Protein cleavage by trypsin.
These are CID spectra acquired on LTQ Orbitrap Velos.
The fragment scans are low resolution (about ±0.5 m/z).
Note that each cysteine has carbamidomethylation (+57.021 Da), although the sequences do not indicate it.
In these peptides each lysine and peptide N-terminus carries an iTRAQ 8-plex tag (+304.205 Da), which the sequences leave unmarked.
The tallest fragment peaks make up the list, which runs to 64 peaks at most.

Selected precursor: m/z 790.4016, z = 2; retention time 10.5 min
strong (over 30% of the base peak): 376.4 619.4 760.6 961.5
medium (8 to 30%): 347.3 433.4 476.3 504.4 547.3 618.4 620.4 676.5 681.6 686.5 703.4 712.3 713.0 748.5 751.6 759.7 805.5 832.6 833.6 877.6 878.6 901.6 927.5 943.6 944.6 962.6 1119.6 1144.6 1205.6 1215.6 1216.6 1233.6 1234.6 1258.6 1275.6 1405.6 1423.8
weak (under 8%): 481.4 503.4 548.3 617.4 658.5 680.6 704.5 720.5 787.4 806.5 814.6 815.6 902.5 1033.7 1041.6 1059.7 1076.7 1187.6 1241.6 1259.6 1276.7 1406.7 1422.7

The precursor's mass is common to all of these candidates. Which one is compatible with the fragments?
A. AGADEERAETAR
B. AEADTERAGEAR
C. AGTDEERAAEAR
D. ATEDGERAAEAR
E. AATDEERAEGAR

Final answer: A, AGADEERAETAR. Series b and y, matched ions: 18 for A, 5 for B, 5 for C, 4 for D and 5 for E.

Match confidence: near certain
Explained peaks: y3 (347.3), b1 (376.4), b2 (433.4), y4 or a3 (476.3), y8++ (481.4), b3 (504.4), y5 (547.3), y5 iso1 (548.3), b9++ (617.4), b4 (619.4), b4 iso1 (620.4), y6-NH3 (686.5), y6 (703.4), y6 iso1 (704.5), a5 (720.5), b5 (748.5), y7-H2O (814.6), y7 (832.6), y7 iso1 (833.6), b6 (877.6), b6 iso1 (878.6), y8-H2O (943.6), y8 (961.5), y8 iso1 (962.6), b7 (1033.7), y9-NH3 (1059.7), y11-NH3 (1187.6), b9-H2O (1215.6), b9 (1233.6), b9 iso1 (1234.6), b11 (1405.6), b11 iso1 (1406.7)